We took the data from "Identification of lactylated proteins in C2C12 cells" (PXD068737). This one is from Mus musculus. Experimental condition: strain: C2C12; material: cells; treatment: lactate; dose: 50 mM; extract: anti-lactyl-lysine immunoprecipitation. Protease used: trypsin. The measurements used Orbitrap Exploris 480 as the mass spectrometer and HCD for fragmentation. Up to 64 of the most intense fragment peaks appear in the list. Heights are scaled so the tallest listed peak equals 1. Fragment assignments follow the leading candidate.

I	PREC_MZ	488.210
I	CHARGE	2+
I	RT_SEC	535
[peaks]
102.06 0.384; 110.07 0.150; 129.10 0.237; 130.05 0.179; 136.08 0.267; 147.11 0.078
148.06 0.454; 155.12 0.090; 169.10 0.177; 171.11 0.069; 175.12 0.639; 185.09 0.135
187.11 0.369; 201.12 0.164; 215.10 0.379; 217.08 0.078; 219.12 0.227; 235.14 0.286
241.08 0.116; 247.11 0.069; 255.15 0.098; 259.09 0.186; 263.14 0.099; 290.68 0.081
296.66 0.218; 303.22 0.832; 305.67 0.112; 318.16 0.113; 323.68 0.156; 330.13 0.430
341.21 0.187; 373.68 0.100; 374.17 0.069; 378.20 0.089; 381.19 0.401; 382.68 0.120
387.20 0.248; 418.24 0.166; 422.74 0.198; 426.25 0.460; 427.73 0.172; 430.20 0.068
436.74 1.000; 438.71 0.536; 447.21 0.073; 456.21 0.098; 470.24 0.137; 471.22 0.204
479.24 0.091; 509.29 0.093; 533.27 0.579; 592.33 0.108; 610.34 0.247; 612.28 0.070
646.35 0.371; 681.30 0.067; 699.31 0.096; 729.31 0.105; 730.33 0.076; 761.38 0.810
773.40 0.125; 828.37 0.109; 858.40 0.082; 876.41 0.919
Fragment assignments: y1 +E (148.06), y6 (729.31), b2 +M[Oxidation]V (247.11), b5 +VHE (612.28), b6 +S (699.31), y1-H2O (130.05), y2-H2O (259.09), b6-H2O (681.30), a2 (219.12), prec-CH4SO²⁺ (456.21), Imm-E (102.06), Imm-H (110.07)
Peptide call: M[Oxidation]VVHESEE
How sure: strong, 90%
Modified residues: oxidation on M1
Formula: C39H62N10O17S
Calculated mass: 974.4015 Da
Intensity explained: 14%
Bond coverage: 4 of 7
Precursor neutral mass: 974.405 Da
Likely co-fragmented peptide: VDDIDDKR/2 at m/z 488.24, with y1 (175.12), b2 (215.10), y2 (303.22), b3 (330.13), y3 (418.24), y4 (533.27), y5 (646.35), y6 (761.38), y7 (876.41)